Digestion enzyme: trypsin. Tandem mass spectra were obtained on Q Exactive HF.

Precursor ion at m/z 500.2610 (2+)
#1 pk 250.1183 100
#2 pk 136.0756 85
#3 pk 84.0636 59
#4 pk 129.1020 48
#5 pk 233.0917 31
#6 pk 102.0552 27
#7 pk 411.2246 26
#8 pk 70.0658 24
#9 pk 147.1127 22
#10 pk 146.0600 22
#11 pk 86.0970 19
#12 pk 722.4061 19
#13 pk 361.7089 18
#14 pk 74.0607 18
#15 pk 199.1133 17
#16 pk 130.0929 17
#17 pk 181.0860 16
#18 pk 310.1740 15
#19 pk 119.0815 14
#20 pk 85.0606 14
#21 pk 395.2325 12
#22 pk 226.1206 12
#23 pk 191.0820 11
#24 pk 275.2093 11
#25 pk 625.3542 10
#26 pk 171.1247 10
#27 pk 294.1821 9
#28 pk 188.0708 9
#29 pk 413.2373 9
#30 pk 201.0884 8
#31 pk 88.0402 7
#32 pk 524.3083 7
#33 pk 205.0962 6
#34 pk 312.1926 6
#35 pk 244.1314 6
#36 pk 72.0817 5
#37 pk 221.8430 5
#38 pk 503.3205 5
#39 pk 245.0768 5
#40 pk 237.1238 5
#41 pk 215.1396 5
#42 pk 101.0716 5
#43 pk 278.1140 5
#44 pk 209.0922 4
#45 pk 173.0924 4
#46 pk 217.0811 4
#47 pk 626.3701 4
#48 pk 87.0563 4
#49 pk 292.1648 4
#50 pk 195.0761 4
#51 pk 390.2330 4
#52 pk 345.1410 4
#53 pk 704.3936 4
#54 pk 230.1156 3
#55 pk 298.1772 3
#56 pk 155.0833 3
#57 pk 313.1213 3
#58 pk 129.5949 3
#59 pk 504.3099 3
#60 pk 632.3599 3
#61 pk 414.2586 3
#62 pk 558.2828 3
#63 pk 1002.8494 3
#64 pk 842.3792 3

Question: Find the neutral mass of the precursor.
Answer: 998.507 Da, the result of (m/z minus 1.00728) times 2.

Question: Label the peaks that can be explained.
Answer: {"P immonium": 70.0658, "T immonium": 74.0607, "L/I immonium": 86.0970, "a(1)": 87.0563, "y(1)-H2O": 129.1020, "Y immonium": 136.0756, "y(1)": 147.1127, "int. TI": 215.1396, "a(2)": 250.1183, "b(2)": 278.1140, "y(2)-H2O": 292.1648, "int. PTI-H2O": 294.1821, "y(2)": 310.1740, "int. PTI": 312.1926, "y(6)^2": 361.7089, "y(3)": 411.2246, "int. PTIT": 413.2373, "y(4)": 524.3083, "y(5)": 625.3542, "y(6)-H2O": 704.3936, "y(6)": 722.4061}

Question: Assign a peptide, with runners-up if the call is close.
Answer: NYPTITYK
Probability correct: 0.99

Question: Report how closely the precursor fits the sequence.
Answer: By calculation the m/z is 500.2609, which means an error of +0.2 ppm.

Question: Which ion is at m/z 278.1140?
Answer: m/z 278.1140 is due to b(2), that is, the first 2 residues (NY), charge 1+.

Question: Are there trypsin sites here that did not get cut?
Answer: No, none.

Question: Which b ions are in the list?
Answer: b2.